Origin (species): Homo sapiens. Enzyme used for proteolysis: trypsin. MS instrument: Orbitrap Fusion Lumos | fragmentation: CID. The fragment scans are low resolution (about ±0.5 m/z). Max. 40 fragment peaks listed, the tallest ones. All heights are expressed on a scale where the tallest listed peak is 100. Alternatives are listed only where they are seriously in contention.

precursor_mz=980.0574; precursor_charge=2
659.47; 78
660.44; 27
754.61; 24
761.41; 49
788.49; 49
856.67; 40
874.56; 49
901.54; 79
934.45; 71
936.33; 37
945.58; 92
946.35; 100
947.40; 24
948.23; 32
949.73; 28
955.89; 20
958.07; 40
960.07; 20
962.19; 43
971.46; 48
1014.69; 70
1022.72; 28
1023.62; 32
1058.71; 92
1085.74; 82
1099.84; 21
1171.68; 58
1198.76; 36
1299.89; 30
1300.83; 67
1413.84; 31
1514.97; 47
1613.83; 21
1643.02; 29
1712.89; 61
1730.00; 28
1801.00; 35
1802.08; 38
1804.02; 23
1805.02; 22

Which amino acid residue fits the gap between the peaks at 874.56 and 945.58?
Gap 71.02: alanine (A), residue mass 71.04.

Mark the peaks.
{"y7+": 659.47, "b4+": 660.44, "b5+": 761.41, "y8+": 788.49, "b6+": 874.56, "y9+": 901.54, "b7+": 945.58, "parent-H2O++": 971.46, "y10+": 1014.69, "b8+": 1058.71, "y11+": 1085.74, "b9+": 1171.68, "y12+": 1198.76, "y13+": 1299.89, "b10+": 1300.83, "y14+": 1413.84, "y15+": 1514.97, "y16+": 1643.02}

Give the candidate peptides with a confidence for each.
#1 (tmt)-SQTNTLAIIESGGGILR (99%)

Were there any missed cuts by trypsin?
No site was missed.

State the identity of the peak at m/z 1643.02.
The m/z 1643.02 peak is y16+, meaning the last 16 residues (QTNTLAIIESGGGILR), charge 1+.

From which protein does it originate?
Adenomatous polyposis coli protein (APC, P25054), residues 624 to 640.

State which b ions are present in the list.
b4, b5, b6, b7, b8, b9 and b10.